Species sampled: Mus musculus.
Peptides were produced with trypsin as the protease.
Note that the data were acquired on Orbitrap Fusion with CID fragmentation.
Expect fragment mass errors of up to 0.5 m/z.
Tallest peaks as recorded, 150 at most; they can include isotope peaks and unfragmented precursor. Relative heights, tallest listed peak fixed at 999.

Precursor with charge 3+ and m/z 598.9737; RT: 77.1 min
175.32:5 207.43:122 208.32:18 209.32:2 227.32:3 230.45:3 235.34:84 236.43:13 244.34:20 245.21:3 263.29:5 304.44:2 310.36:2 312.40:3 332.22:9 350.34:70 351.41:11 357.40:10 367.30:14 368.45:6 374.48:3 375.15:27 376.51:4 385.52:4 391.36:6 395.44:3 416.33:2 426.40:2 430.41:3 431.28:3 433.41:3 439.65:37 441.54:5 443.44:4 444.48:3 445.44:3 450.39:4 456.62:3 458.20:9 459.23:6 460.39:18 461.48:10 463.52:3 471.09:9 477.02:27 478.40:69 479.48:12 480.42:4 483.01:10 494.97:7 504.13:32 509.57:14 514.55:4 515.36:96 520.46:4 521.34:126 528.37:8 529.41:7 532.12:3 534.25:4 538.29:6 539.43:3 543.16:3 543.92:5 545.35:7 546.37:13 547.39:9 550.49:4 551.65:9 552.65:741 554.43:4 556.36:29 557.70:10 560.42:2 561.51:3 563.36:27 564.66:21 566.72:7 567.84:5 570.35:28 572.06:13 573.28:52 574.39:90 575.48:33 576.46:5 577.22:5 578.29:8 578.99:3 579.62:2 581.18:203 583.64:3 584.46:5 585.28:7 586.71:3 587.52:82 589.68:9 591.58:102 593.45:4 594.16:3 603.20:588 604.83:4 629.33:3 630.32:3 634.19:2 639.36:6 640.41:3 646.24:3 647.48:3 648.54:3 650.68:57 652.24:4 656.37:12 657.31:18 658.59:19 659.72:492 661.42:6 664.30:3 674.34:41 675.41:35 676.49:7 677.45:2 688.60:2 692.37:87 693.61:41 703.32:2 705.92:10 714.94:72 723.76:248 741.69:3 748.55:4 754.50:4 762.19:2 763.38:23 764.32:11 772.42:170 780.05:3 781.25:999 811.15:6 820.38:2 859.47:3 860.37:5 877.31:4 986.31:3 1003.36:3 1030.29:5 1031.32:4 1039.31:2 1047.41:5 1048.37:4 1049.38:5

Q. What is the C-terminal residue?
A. Residue: arginine (R).

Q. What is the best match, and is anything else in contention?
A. SFDQLTPEESK(+229.16)ER - very high

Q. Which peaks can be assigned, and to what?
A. 375.15: y4++, 439.65: y5++, 504.13: y6++, 552.65: y7++, 603.20: y8++, 659.72: y9++, 723.76: y10++, 781.25: y11++, 521.34: y11+++, 570.35: y12+++, 235.34: b2+, 350.34: b3+, 478.40: b4+, 591.58: b5+, 692.37: b6+, 650.68: y9-H2O++, 574.39: b5-NH3+, 207.43: a2+, 563.36: a5+, 515.36: b9-H2O++ or y11-H2O+++, 351.41: b3+ iso1, 479.48: b4+ iso1, 575.48: b5-NH3+ iso1

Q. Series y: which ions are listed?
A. y4, y5, y6, y7, y8, y9, y10, y11 and y12.